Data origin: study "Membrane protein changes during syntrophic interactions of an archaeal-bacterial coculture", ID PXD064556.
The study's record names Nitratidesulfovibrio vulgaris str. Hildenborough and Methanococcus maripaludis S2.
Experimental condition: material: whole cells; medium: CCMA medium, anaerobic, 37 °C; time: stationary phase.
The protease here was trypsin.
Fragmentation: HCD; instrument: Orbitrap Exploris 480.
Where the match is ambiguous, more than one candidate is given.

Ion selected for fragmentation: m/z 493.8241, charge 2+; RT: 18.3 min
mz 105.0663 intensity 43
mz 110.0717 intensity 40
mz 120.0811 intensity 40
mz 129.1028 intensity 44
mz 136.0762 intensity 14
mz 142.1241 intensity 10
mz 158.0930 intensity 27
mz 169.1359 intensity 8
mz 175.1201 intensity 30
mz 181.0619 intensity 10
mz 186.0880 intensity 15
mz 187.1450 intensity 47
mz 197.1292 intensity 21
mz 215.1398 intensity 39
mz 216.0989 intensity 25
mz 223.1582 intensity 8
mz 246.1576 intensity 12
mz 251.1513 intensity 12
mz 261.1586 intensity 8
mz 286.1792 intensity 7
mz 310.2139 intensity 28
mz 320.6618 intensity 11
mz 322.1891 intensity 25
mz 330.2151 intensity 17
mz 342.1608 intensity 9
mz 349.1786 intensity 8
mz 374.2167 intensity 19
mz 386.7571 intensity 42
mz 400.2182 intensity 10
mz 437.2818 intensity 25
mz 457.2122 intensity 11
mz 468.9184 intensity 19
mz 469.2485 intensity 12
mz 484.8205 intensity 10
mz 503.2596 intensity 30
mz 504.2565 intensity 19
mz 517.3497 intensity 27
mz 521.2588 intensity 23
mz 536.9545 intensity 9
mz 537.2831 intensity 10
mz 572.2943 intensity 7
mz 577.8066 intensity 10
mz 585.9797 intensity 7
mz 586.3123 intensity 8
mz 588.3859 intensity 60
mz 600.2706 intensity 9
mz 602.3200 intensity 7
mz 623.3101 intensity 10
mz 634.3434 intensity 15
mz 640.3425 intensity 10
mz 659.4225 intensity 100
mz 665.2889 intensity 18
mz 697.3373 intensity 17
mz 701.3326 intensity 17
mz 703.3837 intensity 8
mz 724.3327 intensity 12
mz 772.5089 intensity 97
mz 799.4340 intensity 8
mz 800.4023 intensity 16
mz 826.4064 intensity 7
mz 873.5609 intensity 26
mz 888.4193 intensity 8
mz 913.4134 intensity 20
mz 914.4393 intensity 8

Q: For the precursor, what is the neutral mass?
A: 985.634 Da, calculated as (m/z − 1.00728) × 2.

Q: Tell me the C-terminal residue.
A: Arginine, written R.

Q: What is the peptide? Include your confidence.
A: LTLAATLKR
Probability: 0.99

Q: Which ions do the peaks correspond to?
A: 659.4225 = y6, 772.5089 = y7, 588.3859 = y5, 187.1450 = a2, 386.7571 = y7^2+, 215.1398 = b2, 175.1201 = y1, 310.2139 = b3-H2O, 158.0930 = y1-NH3, 517.3497 = y4, 873.5609 = y8, 437.2818 = y8^2+, 197.1292 = b2-H2O, 330.2151 = y6^2+, 484.8205 = precursor-H2O^2+, 286.1792 = int TLA
Probably mixed in: SQFGFHLIKSEGHEAQR [z=4] - 216.0989 = b2, 374.2167 = y3, 503.2596 = y4, 697.3373 = y6, 913.4134 = y8